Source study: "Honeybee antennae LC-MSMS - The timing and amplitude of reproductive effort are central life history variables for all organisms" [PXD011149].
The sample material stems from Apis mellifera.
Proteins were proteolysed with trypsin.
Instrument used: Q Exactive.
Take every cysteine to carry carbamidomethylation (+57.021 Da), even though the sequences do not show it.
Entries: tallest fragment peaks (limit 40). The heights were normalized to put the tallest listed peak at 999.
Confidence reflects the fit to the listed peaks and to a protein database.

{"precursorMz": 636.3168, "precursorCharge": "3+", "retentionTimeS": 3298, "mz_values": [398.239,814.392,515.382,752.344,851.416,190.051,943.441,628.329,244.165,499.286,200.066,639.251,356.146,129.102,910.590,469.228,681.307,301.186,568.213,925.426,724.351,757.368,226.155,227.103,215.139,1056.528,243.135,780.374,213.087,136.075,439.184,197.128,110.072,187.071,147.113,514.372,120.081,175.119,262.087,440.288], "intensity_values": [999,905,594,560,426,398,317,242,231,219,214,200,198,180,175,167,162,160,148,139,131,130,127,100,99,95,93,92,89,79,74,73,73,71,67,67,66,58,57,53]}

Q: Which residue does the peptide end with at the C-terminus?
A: Lysine, K.

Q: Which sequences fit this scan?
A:
1. APDPEEIVLEGEETPGPK - 0.99

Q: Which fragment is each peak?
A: {"y(4)": 398.239, "y(8)": 814.392, "b(7)": 752.344, "b(8)": 851.416, "y(9)": 943.441, "y(6)": 628.329, "y(2)": 244.165, "y(5)": 499.286, "internal PEE": 356.146, "y(1)-H2O": 129.102, "internal PEEI": 469.228, "internal PDPEEI": 681.307, "y(3)": 301.186, "y(9)-H2O": 925.426, "a(7)": 724.351, "y(7)": 757.368, "y(2)-H2O": 226.155, "internal PE": 227.103, "internal EI-CO": 215.139, "y(10)": 1056.528, "internal EI": 243.135, "internal PD": 213.087, "internal PDPE": 439.184, "internal EG": 187.071, "y(1)": 147.113}

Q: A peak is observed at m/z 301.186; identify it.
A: m/z 301.186 represents y(3), namely the last 3 residues (GPK), charge 1+.

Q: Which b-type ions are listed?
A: b7 and b8.